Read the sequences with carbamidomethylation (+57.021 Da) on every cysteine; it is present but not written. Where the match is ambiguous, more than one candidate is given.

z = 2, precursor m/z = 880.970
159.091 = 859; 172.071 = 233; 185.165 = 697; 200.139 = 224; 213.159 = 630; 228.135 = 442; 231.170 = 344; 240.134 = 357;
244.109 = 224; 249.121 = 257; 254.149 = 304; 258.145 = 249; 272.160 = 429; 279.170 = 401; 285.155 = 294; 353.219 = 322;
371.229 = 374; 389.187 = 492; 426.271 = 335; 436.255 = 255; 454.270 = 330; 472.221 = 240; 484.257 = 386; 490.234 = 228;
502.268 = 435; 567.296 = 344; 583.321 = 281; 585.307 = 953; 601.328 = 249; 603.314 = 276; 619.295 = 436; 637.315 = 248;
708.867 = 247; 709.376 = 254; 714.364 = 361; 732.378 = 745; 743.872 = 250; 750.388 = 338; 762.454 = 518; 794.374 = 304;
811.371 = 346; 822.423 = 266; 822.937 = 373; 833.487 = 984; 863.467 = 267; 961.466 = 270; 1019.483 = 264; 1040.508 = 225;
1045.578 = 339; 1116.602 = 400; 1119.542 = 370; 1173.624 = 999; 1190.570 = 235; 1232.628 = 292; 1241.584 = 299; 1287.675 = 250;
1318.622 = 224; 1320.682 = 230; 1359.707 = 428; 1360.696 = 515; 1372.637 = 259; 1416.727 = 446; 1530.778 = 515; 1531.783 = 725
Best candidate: LVEGILHAPDAGWGNLV
Estimated probability: 99%
PTMs: none
Theoretical neutral mass: 1759.9257 Da
Cleavages seen: 10 of 16
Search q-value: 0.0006
Source protein: TAR DNA-binding protein 43 (TARDBP, Q13148)
Position in protein: 56-72
Observed mass: 1759.925 Da
Specificity: one end was not made by the enzyme
Stretches of unproven order: L1-V2, E3-H7, P9-D10
Annotation:
* 159.09 = Imm-W
* 185.17 = a2
* 213.16 = b2
* 231.17 = y2
* 285.16 = internal GNL
* 708.87 = b14++
* 762.45 = b7
* 822.42 = b16++
* 833.49 = b8
* 1045.58 = b10
* 1116.60 = b11
* 1173.62 = b12
* 1359.71 = b13
* 1416.73 = b14
* 1530.78 = b15
* 1531.78 = b15 13C

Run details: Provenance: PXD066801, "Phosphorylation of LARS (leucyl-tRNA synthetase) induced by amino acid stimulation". Sample species: Homo sapiens. Enzyme: trypsin. The instrument was Orbitrap Eclipse.